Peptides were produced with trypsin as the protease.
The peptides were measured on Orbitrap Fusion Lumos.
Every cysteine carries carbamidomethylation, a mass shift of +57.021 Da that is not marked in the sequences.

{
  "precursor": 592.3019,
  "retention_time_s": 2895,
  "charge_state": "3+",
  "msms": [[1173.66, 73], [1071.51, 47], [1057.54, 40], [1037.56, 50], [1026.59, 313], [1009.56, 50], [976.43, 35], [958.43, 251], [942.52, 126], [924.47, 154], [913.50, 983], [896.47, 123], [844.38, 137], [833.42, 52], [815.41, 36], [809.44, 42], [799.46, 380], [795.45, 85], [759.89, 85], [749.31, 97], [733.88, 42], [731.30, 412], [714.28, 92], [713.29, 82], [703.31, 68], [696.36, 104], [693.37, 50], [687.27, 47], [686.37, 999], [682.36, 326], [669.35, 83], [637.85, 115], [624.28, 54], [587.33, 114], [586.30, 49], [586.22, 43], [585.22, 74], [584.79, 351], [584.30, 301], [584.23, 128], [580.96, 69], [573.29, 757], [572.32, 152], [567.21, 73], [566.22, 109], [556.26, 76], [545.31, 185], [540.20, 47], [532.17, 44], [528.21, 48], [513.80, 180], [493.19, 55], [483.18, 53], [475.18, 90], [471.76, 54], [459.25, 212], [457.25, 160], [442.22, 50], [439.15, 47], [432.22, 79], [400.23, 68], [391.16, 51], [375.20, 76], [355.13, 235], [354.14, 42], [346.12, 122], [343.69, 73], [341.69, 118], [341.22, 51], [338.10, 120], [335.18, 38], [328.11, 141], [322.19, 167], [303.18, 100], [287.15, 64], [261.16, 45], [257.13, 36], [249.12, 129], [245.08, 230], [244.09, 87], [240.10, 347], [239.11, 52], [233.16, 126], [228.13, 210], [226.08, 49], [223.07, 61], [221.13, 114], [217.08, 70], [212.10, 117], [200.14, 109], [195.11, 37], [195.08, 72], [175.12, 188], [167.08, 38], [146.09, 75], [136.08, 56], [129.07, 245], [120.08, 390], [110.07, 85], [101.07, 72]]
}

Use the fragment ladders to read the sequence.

Neutral mass 1773.884 Da (precursor m/z 592.3019, 3+).

y-ion series, C-terminus onward, starting at 19.018 (water plus a proton):
y1 175.12: +156.10 = R
y2 322.19: +147.07 = F
y3 459.25: +137.06 = H
y4 573.29: +114.04 = N
y5 686.37: +113.08 = L/I
y6 799.46: +113.09 = L/I
y7 913.50: +114.04 = N
y8 1026.59: +113.09 = L/I
y9 1173.66: +147.07 = F
MH+ - last y ion: 601.23 = a gap (residues unknown)

b ladder, read from the N-terminal end, beginning with a proton (1.007):
b2 257.13: +256.12 = possibly Q + Q
b? 749.31: +492.18 = a gap (residues unknown)
b? 976.43: +227.12 = perhaps A + R, or L/I + N, or Q + V (order unknown)

b 257.13 plus y 1173.66 differs from the neutral mass plus two protons by 345.11 = a gap (residues unknown)

These singly charged ions give only part of the sequence: <256.12><345.11>FLNLLNHFR. L = Leu or Ile.

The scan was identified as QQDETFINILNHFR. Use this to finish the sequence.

256.12 = QQ (calculated 256.117)
345.11 = DET (calculated 345.117)
Calculated mass 1773.880 Da; observed 1773.884 Da.

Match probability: 99%
Peak annotations:
a1 101.07
imm(H) 110.07
imm(F) 120.08
y1 175.12
int(IN-28) 200.14
int(DE-28) 217.08
int(TF-28) 221.13
int(IN) 228.13
int(FI-28) 233.16
b2-18 239.11
b2-17 240.10
int(QD) 244.09
int(DE) 245.08
int(TF) 249.12
b2 257.13
int(FI) 261.16
y4^2 287.15
y2 322.19
int(DET-18) 328.11
y5-17^2 335.18
int(INI) 341.22
y5^2 343.69
int(DET) 346.12
b3-18 354.14
b3-17 355.13
int(FIN) 375.20
y6^2 400.23
y3-17 442.22
y7^2 457.25
y3 459.25
b4-18 483.18
int(DETF) 493.19
y8^2 513.80
y4-17 556.26
y4 573.29
b5-18 584.23
b5-17 585.22
parent-18^3 586.30
y9^2 587.33
y10^2 637.85
y5-17 669.35
y5 686.37
y11-18^2 693.37
b6-18 731.30
b6 749.31
y12^2 759.89
y6 799.46
y13-17^2 815.41
b7-18 844.38
y7-17 896.47
y7 913.50
b8-18 958.43
b8 976.43
y8-17 1009.56
y8 1026.59
b9-18 1071.51
y9 1173.66